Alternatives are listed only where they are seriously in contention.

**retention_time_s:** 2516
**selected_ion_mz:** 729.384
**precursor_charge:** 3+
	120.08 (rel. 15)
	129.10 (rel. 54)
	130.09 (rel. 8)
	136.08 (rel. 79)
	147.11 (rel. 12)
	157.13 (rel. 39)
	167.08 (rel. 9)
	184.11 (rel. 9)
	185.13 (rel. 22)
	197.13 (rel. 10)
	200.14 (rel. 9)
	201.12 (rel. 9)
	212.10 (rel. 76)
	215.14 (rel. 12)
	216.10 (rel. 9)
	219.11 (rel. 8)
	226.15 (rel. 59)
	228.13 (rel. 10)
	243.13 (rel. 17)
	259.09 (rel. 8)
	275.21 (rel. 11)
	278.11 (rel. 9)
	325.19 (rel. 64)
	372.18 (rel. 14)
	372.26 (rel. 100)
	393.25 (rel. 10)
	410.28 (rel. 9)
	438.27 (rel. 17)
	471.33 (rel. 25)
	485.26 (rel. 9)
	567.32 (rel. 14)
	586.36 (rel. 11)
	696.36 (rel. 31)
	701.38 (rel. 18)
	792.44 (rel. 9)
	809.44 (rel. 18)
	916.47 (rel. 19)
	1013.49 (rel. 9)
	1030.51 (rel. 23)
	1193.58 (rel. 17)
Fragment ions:
147.11 → y1 +K
275.21 → y2 +K
372.26 → y3 +P
471.33 → y4 +V
586.36 → y5 +D
701.38 → y6 +D
916.47 → y8 +SQ
1030.51 → y9 +N
1193.58 → y10 +Y
185.13 → b2 +IA
129.10 → y1-H2O
130.09 → y1-NH3
1013.49 → y9-NH3
157.13 → a2
184.11 → PN-CO internal
197.13 → VP internal
200.14 → NL-CO internal
212.10 → PN internal
215.14 → LE-CO internal
216.10 → SQ internal
226.15 → PK internal
228.13 → NL internal
243.13 → LE internal
259.09 → EE internal
278.11 → YN internal
325.19 → PNL internal
438.27 → PNLL internal
485.26 → LLEE internal
567.32 → PNLLE internal
696.36 → PNLLEE internal
136.08 → Y immonium
Peptide: IAPNLLEELYNSQDDVPKK
Probability: 0.99
Competing matches: none
Modifications: none | Molecular formula: C97H156N24O33 | Bond coverage: 10 of 18 | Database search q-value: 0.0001 | Specificity: one end was not made by the enzyme | Residues the ladder does not order: I1-A2, P3-L9, S12-Q13

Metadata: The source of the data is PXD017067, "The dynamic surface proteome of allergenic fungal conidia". Conditions of this sample: organism: Alternaria alternata; material: resting conidia. Protease: trypsin. The data come from Q Exactive.